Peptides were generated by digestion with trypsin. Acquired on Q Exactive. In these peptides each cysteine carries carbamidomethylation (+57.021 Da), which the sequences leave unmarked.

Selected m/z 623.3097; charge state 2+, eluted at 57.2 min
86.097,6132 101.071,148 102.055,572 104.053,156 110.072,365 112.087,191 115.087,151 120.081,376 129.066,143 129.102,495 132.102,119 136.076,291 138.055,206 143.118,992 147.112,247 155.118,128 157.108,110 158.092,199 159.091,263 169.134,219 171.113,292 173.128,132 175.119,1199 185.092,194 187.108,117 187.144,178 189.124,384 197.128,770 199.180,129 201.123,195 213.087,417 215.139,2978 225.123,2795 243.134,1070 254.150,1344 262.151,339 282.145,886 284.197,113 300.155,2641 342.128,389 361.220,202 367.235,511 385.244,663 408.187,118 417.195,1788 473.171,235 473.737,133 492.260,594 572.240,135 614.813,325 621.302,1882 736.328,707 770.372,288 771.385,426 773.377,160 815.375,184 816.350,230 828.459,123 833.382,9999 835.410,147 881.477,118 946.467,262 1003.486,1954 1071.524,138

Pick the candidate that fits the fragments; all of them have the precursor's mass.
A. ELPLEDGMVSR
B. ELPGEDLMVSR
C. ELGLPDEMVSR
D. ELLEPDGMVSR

C, sequence ELGLPDEMVSR.

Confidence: secure, 99%
Fragment ions: imm. L/I = 86.097, a1 = 102.055, imm. M = 104.053, imm. R-NH3 = 112.087, LG-CO internal = 143.118, y1-H2O = 157.108, y1-NH3 = 158.092, LG internal = 171.113, y1 = 175.119, PD-CO internal = 185.092, VS internal = 187.108, PD internal = 213.087, a2 = 215.139, b2-H2O = 225.123, b2 = 243.134, y2 = 262.151, b3-H2O = 282.145, LGL internal = 284.197, b3 = 300.155, PDE internal = 342.128, y3 = 361.220, y7-H2O^2 = 408.187, y7^2 = 417.195, PDEM internal = 473.171, y8^2 = 473.737, y4 = 492.260, PDEMV internal = 572.240, y5 = 621.302, y6 = 736.328, y7-H2O = 815.375, y7-NH3 = 816.350, y7 = 833.382, y8 = 946.467, y9 = 1003.486